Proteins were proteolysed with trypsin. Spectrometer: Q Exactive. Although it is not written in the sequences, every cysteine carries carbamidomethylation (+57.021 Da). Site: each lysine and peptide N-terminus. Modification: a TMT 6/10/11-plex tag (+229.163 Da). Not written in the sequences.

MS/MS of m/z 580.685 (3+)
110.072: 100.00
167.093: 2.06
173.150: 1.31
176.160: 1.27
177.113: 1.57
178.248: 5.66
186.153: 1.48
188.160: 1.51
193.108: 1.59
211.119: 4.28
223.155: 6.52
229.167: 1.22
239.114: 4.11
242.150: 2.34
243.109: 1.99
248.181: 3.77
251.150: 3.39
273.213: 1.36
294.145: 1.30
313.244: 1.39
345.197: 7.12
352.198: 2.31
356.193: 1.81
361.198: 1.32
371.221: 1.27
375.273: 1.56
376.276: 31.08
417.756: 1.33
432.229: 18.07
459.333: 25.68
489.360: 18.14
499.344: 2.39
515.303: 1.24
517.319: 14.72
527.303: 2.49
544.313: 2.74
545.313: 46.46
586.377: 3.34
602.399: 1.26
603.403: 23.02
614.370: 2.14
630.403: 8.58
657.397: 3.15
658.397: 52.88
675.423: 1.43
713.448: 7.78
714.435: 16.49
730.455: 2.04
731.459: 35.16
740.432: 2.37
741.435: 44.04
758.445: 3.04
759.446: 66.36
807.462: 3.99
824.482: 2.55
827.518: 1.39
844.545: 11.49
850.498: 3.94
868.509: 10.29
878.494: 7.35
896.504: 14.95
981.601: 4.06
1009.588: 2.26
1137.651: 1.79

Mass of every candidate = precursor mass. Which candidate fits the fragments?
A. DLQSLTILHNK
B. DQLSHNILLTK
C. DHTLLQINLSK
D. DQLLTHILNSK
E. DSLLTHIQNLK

E, which is DSLLTHIQNLK. Count the b and y ions that match: 2 for A, 2 for B, 2 for C, 2 for D and 14 for E.

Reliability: 0.99
Fragment annotation: 110.07 [imm H], 211.12 [int. TH-28], 223.16 [int. HI-28], 239.11 [int. TH], 242.15 [int. IQ], 243.11 [int. QN], 251.15 [int. HI], 345.20 [b1], 352.20 [int. LTH], 356.19 [int. IQN], 376.28 [y1], 432.23 [b2], 489.36 [y2], 517.32 [a3], 527.30 [b3-18], 545.31 [b3], 586.38 [y3-17], 603.40 [y3], 630.40 [a4], 658.40 [b4], 713.45 [y4-18], 714.44 [y4-17], 731.46 [y4], 741.44 [b5-18], 759.45 [b5], 827.52 [y5-17], 844.55 [y5], 868.51 [a6], 878.49 [b6-18], 896.50 [b6], 981.60 [y6], 1009.59 [b7], 1137.65 [b8]